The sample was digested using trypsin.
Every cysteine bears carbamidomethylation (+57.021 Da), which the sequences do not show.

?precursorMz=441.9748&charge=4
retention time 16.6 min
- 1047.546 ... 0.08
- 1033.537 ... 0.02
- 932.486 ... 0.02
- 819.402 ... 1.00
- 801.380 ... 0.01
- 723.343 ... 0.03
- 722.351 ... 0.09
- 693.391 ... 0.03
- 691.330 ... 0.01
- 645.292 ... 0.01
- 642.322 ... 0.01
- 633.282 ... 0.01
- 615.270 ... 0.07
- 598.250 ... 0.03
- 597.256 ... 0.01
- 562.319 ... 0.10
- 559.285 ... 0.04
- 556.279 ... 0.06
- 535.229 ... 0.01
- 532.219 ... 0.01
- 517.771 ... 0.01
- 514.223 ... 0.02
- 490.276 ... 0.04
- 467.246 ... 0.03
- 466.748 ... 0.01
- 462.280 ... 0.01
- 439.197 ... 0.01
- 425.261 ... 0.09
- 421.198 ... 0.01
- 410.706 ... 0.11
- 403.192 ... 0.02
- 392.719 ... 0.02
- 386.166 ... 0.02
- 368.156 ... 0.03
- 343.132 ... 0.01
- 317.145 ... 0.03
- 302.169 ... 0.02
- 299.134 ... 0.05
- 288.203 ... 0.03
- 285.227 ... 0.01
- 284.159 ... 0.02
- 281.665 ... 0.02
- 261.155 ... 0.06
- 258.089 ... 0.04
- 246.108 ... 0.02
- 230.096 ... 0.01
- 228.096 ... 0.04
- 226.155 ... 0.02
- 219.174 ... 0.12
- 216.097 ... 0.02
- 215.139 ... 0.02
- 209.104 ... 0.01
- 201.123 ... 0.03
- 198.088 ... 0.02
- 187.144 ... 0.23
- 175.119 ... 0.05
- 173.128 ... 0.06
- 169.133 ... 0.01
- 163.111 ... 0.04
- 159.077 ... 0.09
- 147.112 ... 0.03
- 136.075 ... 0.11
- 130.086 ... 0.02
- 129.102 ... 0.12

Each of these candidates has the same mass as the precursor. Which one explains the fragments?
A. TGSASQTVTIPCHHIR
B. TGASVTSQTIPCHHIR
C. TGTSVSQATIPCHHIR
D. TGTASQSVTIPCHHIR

TGSASQTVTIPCHHIR, option A. Per candidate, the matched b and y ions number 14 for A, 12 for B, 11 for C and 12 for D.

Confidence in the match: very strong
Peaks accounted for: b(2) 159.077, internal TV-CO 173.128, y(1) 175.119, internal TI-CO 187.144, internal SQ-H2O 198.088, internal TV 201.123, internal TI 215.139, internal SQ 216.097, b(3)-H2O 228.096, internal PC-CO 230.096, b(3) 246.108, internal PC 258.089, y(4)^2 281.665, internal TVT-H2O 284.159, y(2) 288.203, b(4)-H2O 299.134, internal TVT 302.169, b(4) 317.145, b(5)-H2O 386.166, y(3) 425.261, y(7)^2 466.748, b(6)-H2O 514.223, y(4) 562.319, b(7)-H2O 615.270, b(7) 633.282, internal PCHHI 645.292, y(5) 722.351, y(6) 819.402, y(7) 932.486, y(8) 1033.537